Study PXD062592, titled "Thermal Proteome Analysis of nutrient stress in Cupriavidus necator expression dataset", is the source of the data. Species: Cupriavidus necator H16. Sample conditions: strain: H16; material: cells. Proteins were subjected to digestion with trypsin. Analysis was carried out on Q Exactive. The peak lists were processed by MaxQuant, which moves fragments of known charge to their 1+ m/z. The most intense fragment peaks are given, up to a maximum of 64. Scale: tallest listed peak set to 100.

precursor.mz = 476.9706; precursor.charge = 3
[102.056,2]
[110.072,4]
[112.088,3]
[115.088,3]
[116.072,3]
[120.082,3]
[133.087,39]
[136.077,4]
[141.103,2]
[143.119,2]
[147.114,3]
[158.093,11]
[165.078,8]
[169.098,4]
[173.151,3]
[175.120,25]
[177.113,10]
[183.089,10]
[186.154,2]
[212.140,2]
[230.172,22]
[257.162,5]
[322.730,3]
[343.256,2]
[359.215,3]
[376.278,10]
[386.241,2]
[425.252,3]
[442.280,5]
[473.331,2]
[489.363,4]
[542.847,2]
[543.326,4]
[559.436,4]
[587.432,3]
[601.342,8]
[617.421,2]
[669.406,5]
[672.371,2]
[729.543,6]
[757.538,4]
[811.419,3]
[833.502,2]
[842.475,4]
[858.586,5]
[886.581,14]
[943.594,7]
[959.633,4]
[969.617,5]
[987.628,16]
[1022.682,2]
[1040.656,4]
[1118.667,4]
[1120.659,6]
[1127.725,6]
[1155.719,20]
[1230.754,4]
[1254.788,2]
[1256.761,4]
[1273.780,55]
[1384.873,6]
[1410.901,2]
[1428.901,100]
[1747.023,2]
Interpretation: [+229.1629]-K[+229.1629]GLETPAVR (confidence 0.99)
PTMs: a TMT 6/10/11-plex tag on the N-terminus and a TMT 6/10/11-plex tag on K1; Monoisotopic mass: 1427.8866 Da; Mass error: +2.4 ppm; Bonds covered: 8 of 8; Organism: Cupriavidus necator; Measured neutral mass: 1427.890 Da
Peak labels:
[102.056,2] = imm. E
[110.072,4] = unknown
[112.088,3] = imm. R-NH3
[115.088,3] = unknown
[116.072,3] = unknown
[120.082,3] = unknown
[133.087,39] = unknown
[136.077,4] = unknown
[141.103,2] = unknown
[143.119,2] = unknown
[147.114,3] = unknown
[158.093,11] = y1-NH3
[165.078,8] = unknown
[169.098,4] = unknown
[173.151,3] = unknown
[175.120,25] = y1
[177.113,10] = unknown
[183.089,10] = unknown
[186.154,2] = unknown
[212.140,2] = unknown
[230.172,22] = cleaved tag
[257.162,5] = y2-NH3
[322.730,3] = b2++
[343.256,2] = unknown
[359.215,3] = unknown
[376.278,10] = unknown
[386.241,2] = unknown
[425.252,3] = y4-NH3
[442.280,5] = y4
[473.331,2] = unknown
[489.363,4] = unknown
[542.847,2] = b6++
[543.326,4] = y5
[559.436,4] = a1
[587.432,3] = b1
[601.342,8] = unknown
[617.421,2] = unknown
[669.406,5] = unknown
[672.371,2] = y6
[729.543,6] = a3
[757.538,4] = b3
[811.419,3] = unknown
[833.502,2] = unknown
[842.475,4] = y8
[858.586,5] = a4
[886.581,14] = b4
[943.594,7] = unknown
[959.633,4] = a5
[969.617,5] = b5-H2O
[987.628,16] = b5
[1022.682,2] = unknown
[1040.656,4] = unknown
[1118.667,4] = unknown
[1120.659,6] = unknown
[1127.725,6] = a7
[1155.719,20] = b7
[1230.754,4] = unknown
[1254.788,2] = b8
[1256.761,4] = unknown
[1273.780,55] = unknown
[1384.873,6] = unknown
[1410.901,2] = unknown
[1428.901,100] = precursor
[1747.023,2] = unknown